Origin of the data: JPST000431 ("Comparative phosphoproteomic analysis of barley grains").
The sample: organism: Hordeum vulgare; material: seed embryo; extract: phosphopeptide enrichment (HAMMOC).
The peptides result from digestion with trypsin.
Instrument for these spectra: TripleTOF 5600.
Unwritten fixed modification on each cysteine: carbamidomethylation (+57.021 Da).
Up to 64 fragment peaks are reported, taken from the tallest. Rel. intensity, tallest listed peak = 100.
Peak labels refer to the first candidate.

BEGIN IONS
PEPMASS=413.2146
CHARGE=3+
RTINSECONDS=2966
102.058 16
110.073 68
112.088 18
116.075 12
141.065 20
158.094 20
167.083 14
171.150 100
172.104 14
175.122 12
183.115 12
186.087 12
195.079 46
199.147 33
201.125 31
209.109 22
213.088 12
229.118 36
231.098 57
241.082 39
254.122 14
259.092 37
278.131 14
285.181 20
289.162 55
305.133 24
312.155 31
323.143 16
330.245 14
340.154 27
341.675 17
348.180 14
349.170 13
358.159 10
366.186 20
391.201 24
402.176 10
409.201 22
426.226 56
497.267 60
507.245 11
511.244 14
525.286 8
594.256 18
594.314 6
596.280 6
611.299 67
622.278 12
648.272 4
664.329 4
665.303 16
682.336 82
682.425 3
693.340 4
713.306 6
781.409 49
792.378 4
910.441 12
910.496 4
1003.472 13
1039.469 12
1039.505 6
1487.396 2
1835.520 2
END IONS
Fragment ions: 175.122 [y1], 289.162 [y3], 426.226 [y4], 497.267 [y5], 611.299 [y6], 682.336 [y7], 341.675 [y7++], 781.409 [y8], 391.201 [y8++], 910.441 [y9], 1039.505 [y10], 199.147 [b2], 158.094 [y1-NH3], 409.201 [y4-NH3], 665.303 [y7-NH3], 511.244 [y10-H2O++], 171.150 [a2], 186.087 [int AN], 201.125 [int VE-CO], 229.118 [int VE], 231.098 [int EE-CO], 241.082 [int EE-H2O], 259.092 [int EE], 110.073 [imm. H], 112.088 [imm. R-NH3]
Sequence: VVEEVANAHGGR 99%
Calculated mass: 1236.6211 Da | Error: +0.7 ppm | Cleavages seen: 9 of 11 | Precursor neutral mass: 1236.622 Da